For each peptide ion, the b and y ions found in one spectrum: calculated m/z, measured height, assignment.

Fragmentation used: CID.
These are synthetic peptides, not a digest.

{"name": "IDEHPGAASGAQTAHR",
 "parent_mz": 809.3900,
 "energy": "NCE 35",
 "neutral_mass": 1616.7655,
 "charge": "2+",
 "peakList": [[449.728, 2, "y9(2+)"], [468.215, 2, "b10(2+)"], [484.263, 2, "y4"], [495.220, 15, "b4"], [562.284, 32, "y12(2+)"], [612.321, 2, "y5"], [630.813, 10, "y13(2+)"], [649.294, 1, "b6"], [683.358, 2, "y6"], [695.335, 46, "y14(2+)"], [720.331, 6, "b7"], [740.380, 6, "y7"], [752.848, 3, "y15(2+)"], [791.368, 7, "b8"], [827.412, 12, "y8"], [878.400, 2, "b9"], [898.449, 12, "y9"], [969.486, 5, "y10"], [1006.459, 1, "b11"], [1026.508, 9, "y11"], [1123.560, 100, "y12"], [1134.517, 2, "b12"], [1306.602, 2, "b14"], [1443.661, 4, "b15"]]}

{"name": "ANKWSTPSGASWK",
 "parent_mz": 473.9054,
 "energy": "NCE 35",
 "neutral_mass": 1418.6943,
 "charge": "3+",
 "peakList": [[274.645, 1, "y5(2+)"], [294.150, 5, "b5(2+)"], [314.182, 3, "b3"], [344.674, 7, "b6(2+)"], [366.687, 100, "y7(2+)"], [393.201, 2, "b7(2+)"], [417.211, 7, "y8(2+)"], [420.224, 4, "y3"], [436.717, 9, "b8(2+)"], [460.727, 3, "y9(2+)"], [465.227, 6, "b9(2+)"], [491.261, 3, "y4"], [500.262, 5, "b4"], [500.746, 3, "b10(2+)"], [544.262, 3, "b11(2+)"], [548.283, 8, "y5"], [553.767, 1, "y10(2+)"], [587.294, 5, "b5"], [617.814, 1, "y11(2+)"], [635.315, 6, "y6"], [637.302, 1, "b12(2+)"], [688.341, 60, "b6"], [732.367, 32, "y7"], [833.415, 2, "y8"]]}

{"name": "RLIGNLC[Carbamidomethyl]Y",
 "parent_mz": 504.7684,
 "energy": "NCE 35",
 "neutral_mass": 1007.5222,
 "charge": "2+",
 "peakList": [[182.081, 60, "y1"], [270.192, 25, "b2"], [277.674, 1, "b5(2+)"], [334.216, 6, "b6(2+)"], [342.112, 34, "y2"], [383.277, 21, "b3"], [414.231, 61, "b7(2+)"], [440.298, 34, "b4"], [455.196, 9, "y3"], [554.341, 10, "b5"], [569.239, 4, "y4"], [626.260, 2, "y5"], [667.425, 41, "b6"], [739.344, 49, "y6"], [827.456, 100, "b7"]]}

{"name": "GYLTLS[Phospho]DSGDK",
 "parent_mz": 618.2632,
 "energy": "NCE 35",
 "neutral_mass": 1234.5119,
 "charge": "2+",
 "peakList": [[221.092, 24, "b2"], [261.114, 4, "y5(2+)"], [262.140, 5, "y2"], [319.161, 9, "y3"], [334.176, 28, "b3"], [344.613, 1, "y6(2+)"], [401.155, 2, "y7(2+)"], [406.193, 15, "y4"], [435.224, 17, "b4"], [451.679, 8, "y8(2+)"], [508.221, 53, "y9(2+)"], [521.220, 13, "y5"], [548.308, 22, "b5"], [589.753, 100, "y10(2+)"], [688.219, 41, "y6"], [715.306, 1, "b6"], [801.303, 25, "y7"], [830.333, 9, "b7"], [902.350, 81, "y8"], [917.365, 9, "b8"], [974.387, 2, "b9"], [1015.434, 22, "y9"], [1089.414, 98, "b10"]]}

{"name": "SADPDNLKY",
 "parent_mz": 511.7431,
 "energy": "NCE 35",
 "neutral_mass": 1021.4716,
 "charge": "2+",
 "peakList": [[159.076, 17, "b2"], [182.081, 14, "y1"], [274.103, 50, "b3"], [310.176, 20, "y2"], [375.195, 10, "y6(2+)"], [421.206, 6, "b8(2+)"], [423.260, 5, "y3"], [432.709, 55, "y7(2+)"], [468.227, 2, "y8(2+)"], [486.183, 1, "b5"], [537.303, 3, "y4"], [600.226, 3, "b6"], [652.330, 2, "y5"], [713.310, 28, "b7"], [749.383, 100, "y6"], [841.405, 27, "b8"], [864.410, 73, "y7"]]}

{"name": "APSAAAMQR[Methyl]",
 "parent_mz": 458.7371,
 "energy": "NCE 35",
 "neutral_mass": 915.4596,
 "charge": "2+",
 "peakList": [[169.097, 11, "b2"], [189.135, 9, "y1"], [256.129, 11, "b3"], [260.139, 1, "y4(2+)"], [295.658, 6, "y5(2+)"], [317.193, 45, "y2"], [327.166, 23, "b4"], [331.176, 2, "y6(2+)"], [374.692, 13, "y7(2+)"], [398.203, 25, "b5"], [423.219, 100, "y8(2+)"], [448.234, 36, "y3"], [469.241, 8, "b6"], [519.271, 66, "y4"], [590.308, 64, "y5"], [600.281, 15, "b7"], [661.345, 23, "y6"], [728.340, 6, "b8"], [748.377, 60, "y7"], [845.430, 2, "y8"]]}

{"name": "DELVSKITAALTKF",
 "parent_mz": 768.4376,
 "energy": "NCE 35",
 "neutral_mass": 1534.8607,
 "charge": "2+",
 "peakList": [[245.077, 2, "b2"], [294.181, 2, "y2"], [358.161, 4, "b3"], [395.229, 2, "y3"], [457.229, 2, "b4"], [508.313, 2, "y4"], [544.261, 1, "b5"], [579.350, 2, "y5"], [589.861, 1, "y11(2+)"], [646.403, 4, "y12(2+)"], [650.387, 2, "y6"], [685.898, 2, "b13(2+)"], [710.924, 7, "y13(2+)"], [751.435, 100, "y7"], [785.440, 3, "b7"], [864.519, 5, "y8"], [886.488, 2, "b8"], [957.525, 2, "b9"], [992.614, 3, "y9"], [1028.562, 3, "b10"], [1079.646, 8, "y10"], [1141.646, 5, "b11"], [1178.714, 2, "y11"], [1242.694, 5, "b12"]]}

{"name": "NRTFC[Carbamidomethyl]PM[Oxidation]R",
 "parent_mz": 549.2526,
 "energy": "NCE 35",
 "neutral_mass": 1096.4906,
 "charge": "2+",
 "peakList": [[175.119, 18, "y1"], [260.137, 3, "b4(2+)"], [271.151, 9, "b2"], [290.123, 3, "y4(2+)"], [322.154, 2, "y2"], [340.153, 4, "b5(2+)"], [363.657, 3, "y5(2+)"], [372.199, 7, "b3"], [388.679, 9, "b6(2+)"], [414.181, 7, "y6(2+)"], [419.207, 17, "y3"], [462.197, 8, "b7(2+)"], [492.231, 16, "y7(2+)"], [519.267, 100, "b4"], [579.238, 9, "y4"], [679.298, 26, "b5"], [726.306, 10, "y5"], [776.351, 3, "b6"], [827.354, 19, "y6"], [923.386, 19, "b7"], [983.455, 1, "y7"]]}

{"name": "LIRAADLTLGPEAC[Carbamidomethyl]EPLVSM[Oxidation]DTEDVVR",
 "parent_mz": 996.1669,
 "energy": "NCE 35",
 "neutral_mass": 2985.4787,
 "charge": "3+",
 "peakList": [[373.256, 4, "y3"], [383.277, 2, "b3"], [454.314, 2, "b4"], [484.300, 2, "b9(2+)"], [488.283, 6, "y4"], [490.721, 1, "y8(2+)"], [512.811, 2, "b10(2+)"], [525.351, 4, "b5"], [534.237, 5, "y9(2+)"], [617.325, 4, "y5"], [625.859, 5, "b12(2+)"], [640.378, 10, "b6"], [661.377, 4, "b13(2+)"], [688.840, 50, "y12(2+)"], [718.373, 9, "y6"], [741.393, 6, "b14(2+)"], [753.462, 18, "b7"], [805.914, 9, "b15(2+)"], [833.400, 16, "y7"], [854.509, 21, "b8"], [868.895, 6, "y15(2+)"], [910.982, 11, "b17(2+)"], [933.416, 3, "y16(2+)"], [960.517, 44, "b18(2+)"], [967.594, 54, "b9"], [980.435, 20, "y8"], [981.943, 25, "y17(2+)"], [1004.033, 6, "b19(2+)"], [1010.454, 10, "y18(2+)"], [1024.615, 19, "b10"], [1066.996, 11, "y19(2+)"], [1067.467, 100, "y9"], [1077.550, 5, "b20(2+)"], [1117.519, 14, "y20(2+)"], [1121.668, 2, "b11"], [1135.064, 7, "b21(2+)"], [1166.536, 31, "y10"], [1174.061, 6, "y21(2+)"], [1185.588, 7, "b22(2+)"], [1231.575, 4, "y22(2+)"], [1250.109, 6, "b23(2+)"], [1250.710, 16, "b12"], [1279.620, 7, "y11"], [1302.612, 8, "y24(2+)"], [1307.622, 7, "b24(2+)"], [1321.747, 14, "b13"], [1357.157, 13, "b25(2+)"], [1376.673, 56, "y12"], [1380.663, 3, "y25(2+)"], [1406.691, 27, "b26(2+)"], [1437.205, 1, "y26(2+)"], [1481.778, 4, "b14"], [1505.715, 7, "y13"], [1610.821, 20, "b15"], [1665.746, 8, "y14"], [1820.958, 1, "b17"], [1920.026, 3, "b18"]]}

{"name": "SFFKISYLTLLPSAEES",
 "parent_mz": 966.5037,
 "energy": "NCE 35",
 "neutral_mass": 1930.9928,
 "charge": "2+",
 "peakList": [[600.837, 6, "b10(2+)"], [619.257, 100, "y6"], [623.355, 4, "b5"], [710.387, 5, "b6"], [732.341, 66, "y7"], [775.919, 1, "y14(2+)"], [845.425, 8, "y8"], [849.453, 5, "y15(2+)"], [873.451, 10, "b7"], [913.982, 5, "b16(2+)"], [946.473, 15, "y9"], [986.535, 18, "b8"], [1059.557, 11, "y10"], [1087.582, 9, "b9"], [1200.666, 46, "b10"], [1222.620, 5, "y11"], [1309.652, 3, "y12"], [1313.750, 99, "b11"], [1422.736, 2, "y13"], [1568.872, 2, "b14"]]}

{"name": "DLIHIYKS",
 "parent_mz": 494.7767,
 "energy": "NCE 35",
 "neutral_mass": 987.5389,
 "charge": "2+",
 "peakList": [[229.118, 38, "b2"], [234.145, 13, "y2"], [296.676, 4, "b5(2+)"], [324.179, 12, "y5(2+)"], [342.202, 9, "b3"], [380.721, 46, "y6(2+)"], [397.208, 26, "y3"], [437.263, 27, "y7(2+)"], [442.255, 48, "b7(2+)"], [479.261, 33, "b4"], [510.292, 22, "y4"], [592.345, 40, "b5"], [647.351, 74, "y5"], [755.409, 100, "b6"], [760.435, 31, "y6"], [883.504, 9, "b7"]]}

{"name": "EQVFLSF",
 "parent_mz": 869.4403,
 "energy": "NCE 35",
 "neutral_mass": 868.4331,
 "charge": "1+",
 "peakList": [[357.177, 9, "b3"], [366.202, 2, "y3"], [504.245, 17, "b4"], [513.271, 16, "y4"], [612.339, 13, "y5"], [617.329, 100, "b5"], [704.361, 83, "b6"]]}